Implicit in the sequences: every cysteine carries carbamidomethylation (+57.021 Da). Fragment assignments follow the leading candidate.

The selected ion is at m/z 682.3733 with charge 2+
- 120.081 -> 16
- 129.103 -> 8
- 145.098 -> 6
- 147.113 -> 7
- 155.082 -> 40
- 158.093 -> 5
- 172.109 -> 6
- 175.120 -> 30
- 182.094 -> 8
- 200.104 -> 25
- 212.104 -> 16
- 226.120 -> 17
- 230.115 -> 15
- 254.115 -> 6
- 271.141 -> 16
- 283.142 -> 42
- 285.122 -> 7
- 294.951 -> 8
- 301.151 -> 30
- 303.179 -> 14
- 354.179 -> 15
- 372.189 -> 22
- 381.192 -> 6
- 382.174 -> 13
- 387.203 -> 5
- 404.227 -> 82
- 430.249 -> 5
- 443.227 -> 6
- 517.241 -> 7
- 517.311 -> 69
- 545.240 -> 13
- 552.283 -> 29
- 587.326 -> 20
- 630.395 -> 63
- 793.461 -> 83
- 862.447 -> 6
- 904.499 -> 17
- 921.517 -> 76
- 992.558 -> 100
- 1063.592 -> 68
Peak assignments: 145.098 a2, 155.082 b2-H2O, 158.093 y1-NH3, 172.109 internal QA-CO, 175.120 y1, 200.104 internal QA, 212.104 internal TQ-H2O, 230.115 internal TQ, 271.141 internal QAA, 283.142 b3-H2O, 301.151 b3, 303.179 y2, 354.179 b4-H2O, 372.189 b4, 387.203 y3-NH3, 404.227 y3, 443.227 b5, 517.311 y4, 587.326 y10-H2O++, 630.395 y5, 793.461 y6, 904.499 y7-NH3, 921.517 y7, 992.558 y8, 1063.592 y9
Suggested sequence: ATQAAQYLITQR
How sure: near certain
Modifications: none
Elemental formula: C59H98N18O19
Precursor mass error: +4.8 ppm
Matched intensity: 85%
Cleavages seen: 9 of 11
From protein: RNA-binding protein Nova-1 (NOVA1, P51513)
Residues: 480-491
Organism: Homo sapiens
Observed mass: 1362.732 Da
Stretches of unproven order: A1-Q3

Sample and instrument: organism=Homo sapiens. Ion dissociation was performed by HCD.